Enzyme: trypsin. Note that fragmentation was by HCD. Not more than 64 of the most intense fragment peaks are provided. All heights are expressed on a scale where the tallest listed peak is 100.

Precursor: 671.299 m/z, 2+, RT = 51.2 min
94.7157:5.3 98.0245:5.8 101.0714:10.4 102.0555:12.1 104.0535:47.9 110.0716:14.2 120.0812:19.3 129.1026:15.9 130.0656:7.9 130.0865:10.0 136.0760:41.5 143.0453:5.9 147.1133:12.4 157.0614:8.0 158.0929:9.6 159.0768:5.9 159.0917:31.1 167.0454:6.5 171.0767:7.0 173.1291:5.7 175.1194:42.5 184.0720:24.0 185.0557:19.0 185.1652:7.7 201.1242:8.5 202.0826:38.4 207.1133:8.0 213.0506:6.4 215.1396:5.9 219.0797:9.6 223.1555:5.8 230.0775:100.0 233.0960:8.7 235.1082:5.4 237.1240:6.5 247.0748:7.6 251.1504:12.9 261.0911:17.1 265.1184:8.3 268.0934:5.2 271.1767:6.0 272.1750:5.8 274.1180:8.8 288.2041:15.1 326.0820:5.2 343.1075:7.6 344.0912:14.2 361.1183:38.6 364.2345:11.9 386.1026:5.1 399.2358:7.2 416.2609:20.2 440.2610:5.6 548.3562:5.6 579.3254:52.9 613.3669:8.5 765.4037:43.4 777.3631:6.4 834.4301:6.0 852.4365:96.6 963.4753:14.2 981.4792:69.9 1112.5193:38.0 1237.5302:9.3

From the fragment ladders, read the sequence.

The 2+ precursor ion, m/z 671.299, has neutral mass 1340.583 Da.

y fragments, read from the C-terminus, starting with one water and one proton (19.018):
y1 175.1194: +156.1016 = R
y2 288.2041: +113.0847 = L/I
y3 416.2609: +128.0568 = Q
y4 579.3254: +163.0645 = Y
y5 765.4037: +186.0783 = W
y6 852.4365: +87.0328 = S
y7 981.4792: +129.0427 = E
y8 1112.5193: +131.0401 = M
Mass difference, last y ion to MH+: 229.07 = a gap that could be D + N

Starting from a proton (1.007), the b series reads from the N-terminus:
b2 230.0775: +229.0702 = a gap that could be D + N
b3 361.1183: +131.0408 = M

Sequence with mass gaps: [229.0702 Da]MESWYQLR. L = Leu or Ile.

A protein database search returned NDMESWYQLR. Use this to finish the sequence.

ND accounts for the 229.0702 gap (calc. 229.070).
Whole peptide: calculated 1340.582 Da, measured 1340.583.

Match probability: 99%
Peak annotations:
230.08	b2
852.44	y6
981.48	y7
579.33	y4
104.05	immonium M
765.40	y5
175.12	y1
136.08	immonium Y
361.12	b3
202.08	a2
1112.52	y8
159.09	immonium W
416.26	y3
261.09	int(ME)
288.20	y2
963.48	y7-18
344.09	b3-17
102.06	immonium E
101.07	immonium Q
219.08	int(DM-28)
158.09	y1-17
274.12	int(SW)
233.10	int(ME-28)
343.11	b3-18
247.07	int(DM)
399.24	y3-17
213.05	b2-17
834.43	y6-18
271.18	y2-17